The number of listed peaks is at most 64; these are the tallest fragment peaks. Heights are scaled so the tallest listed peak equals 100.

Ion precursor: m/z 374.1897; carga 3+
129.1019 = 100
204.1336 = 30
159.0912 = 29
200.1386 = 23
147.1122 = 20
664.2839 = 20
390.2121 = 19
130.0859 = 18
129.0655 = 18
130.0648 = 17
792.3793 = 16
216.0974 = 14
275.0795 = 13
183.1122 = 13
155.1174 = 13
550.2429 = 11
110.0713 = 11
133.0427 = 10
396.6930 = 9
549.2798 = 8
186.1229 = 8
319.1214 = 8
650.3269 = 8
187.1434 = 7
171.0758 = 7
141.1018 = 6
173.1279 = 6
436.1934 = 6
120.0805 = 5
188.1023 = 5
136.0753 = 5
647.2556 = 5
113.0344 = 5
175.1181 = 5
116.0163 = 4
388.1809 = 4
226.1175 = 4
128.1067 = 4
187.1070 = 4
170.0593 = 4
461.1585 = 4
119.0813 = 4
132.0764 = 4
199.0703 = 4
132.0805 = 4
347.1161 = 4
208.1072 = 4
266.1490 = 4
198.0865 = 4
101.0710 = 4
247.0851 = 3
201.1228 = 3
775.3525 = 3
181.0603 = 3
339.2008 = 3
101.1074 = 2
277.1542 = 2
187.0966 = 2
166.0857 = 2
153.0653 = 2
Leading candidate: TNIKNC[Carbamidomethyl]WGK
ID confidence: firm
Modified residues: carbamidomethylation on C6 | Precursor error: -2.0 ppm | Share of listed intensity explained: 59%
Peak assignments:
147.1122,y1
204.1336,y2
390.2121,y3
550.2429,y4
664.2839,y5
792.3793,y6
396.6930,y6(2+)
216.0974,b2
129.1019,y1-18
130.0859,y1-17
186.1229,y2-18
187.1070,y2-17
187.0966,y3-17(2+)
647.2556,y5-17
775.3525,y6-17
388.1809,y6-17(2+)
198.0865,b2-18
199.0703,b2-17
277.1542,b5-18(2+)
188.1023,a2
461.1585,internal NC[Carbamidomethyl]W
101.1074,imm. K
133.0427,imm. C(cam)
159.0912,imm. W

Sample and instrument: The material is from Rattus norvegicus. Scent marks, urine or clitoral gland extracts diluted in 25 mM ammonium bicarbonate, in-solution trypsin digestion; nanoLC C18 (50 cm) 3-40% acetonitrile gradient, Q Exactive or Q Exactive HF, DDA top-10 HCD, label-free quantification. Experimental condition: method: nanoLC-MS/MS, data-dependent acquisition, label-free. The digestion used trypsin.